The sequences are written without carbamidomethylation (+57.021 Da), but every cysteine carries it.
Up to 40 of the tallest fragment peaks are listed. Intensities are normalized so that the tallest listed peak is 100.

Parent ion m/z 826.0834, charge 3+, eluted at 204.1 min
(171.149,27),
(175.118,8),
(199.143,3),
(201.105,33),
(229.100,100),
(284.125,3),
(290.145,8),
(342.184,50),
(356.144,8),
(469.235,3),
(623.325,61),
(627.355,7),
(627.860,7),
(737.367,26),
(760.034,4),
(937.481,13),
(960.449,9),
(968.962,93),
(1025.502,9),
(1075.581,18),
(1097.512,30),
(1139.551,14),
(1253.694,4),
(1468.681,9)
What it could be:
  VVPMLPEELSNGLCSLNPHVDR | 90%
Calculated mass: 2475.2250 Da; Precursor mass error: +1.4 ppm; Bond coverage: 10 of 21; Protein: Ribonuclease R (rnr, Q88DE6); Residues: 338-359; Precursor neutral mass: 2475.228 Da; Residues the ladder does not order: P3-M4, P6-L9, S10-L13, S15-L16, P18-V20
Peak identities:
mz,ion
171.149,a2
175.118,y1
199.143,b2
201.105,int. PM-CO
229.100,int. PM
290.145,y2
342.184,int. PML
356.144,int. PEE
623.325,y5
737.367,y6
760.034,y20^3+
937.481,y8
960.449,y17-NH3^2+
968.962,y17^2+
1025.502,y18^2+
1097.512,y9
1139.551,y20^2+
1468.681,y13

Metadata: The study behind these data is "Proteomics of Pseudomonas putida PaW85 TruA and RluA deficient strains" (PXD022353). The sample was sourced from Pseudomonas putida KT2440. Recorded for this sample: strain: PaW85 (KT2440 isogenic); material: whole cells; genotype: wild type; medium: M9 glucose + casamino acids; time: mid-log phase. Digestion was done with trypsin. Note that the instrument was LTQ Orbitrap XL.